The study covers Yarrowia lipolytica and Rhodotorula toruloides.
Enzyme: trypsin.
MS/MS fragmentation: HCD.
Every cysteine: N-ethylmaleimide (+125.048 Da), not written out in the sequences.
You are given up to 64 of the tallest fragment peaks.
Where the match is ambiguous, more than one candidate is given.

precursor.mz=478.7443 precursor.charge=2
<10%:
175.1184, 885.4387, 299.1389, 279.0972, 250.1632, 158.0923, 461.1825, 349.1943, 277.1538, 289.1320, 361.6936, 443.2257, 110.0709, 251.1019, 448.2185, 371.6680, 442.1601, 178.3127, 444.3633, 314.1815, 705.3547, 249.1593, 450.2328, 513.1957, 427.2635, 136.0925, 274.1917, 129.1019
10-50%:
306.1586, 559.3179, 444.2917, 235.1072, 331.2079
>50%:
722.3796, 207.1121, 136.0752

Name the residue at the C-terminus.
Arginine (R)

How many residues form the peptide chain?
Its length is 8 residues.

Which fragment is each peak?
175.1184 = y1 | 331.2079 = y3 | 444.2917 = y4 | 559.3179 = y5 | 722.3796 = y6 | 361.6936 = y6++ | 885.4387 = y7 | 443.2257 = y7++ | 235.1072 = b2 | 513.1957 = b4 | 158.0923 = y1-NH3 | 314.1815 = y3-NH3 | 427.2635 = y4-NH3 | 705.3547 = y6-NH3 | 207.1121 = a2 | 251.1019 = int YD-CO | 279.0972 = int YD | 442.1601 = int YYD | 136.0752 = imm. Y

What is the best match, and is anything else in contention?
{"AYYDLGVR": "99%"}

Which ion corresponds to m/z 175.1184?
That's y1 at m/z 175.1184, in other words the last residue (R), charge 1+.

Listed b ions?
b2 and b4.

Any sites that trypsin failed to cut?
Zero missed sites.

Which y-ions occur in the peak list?
y1, y3, y4, y5, y6 and y7.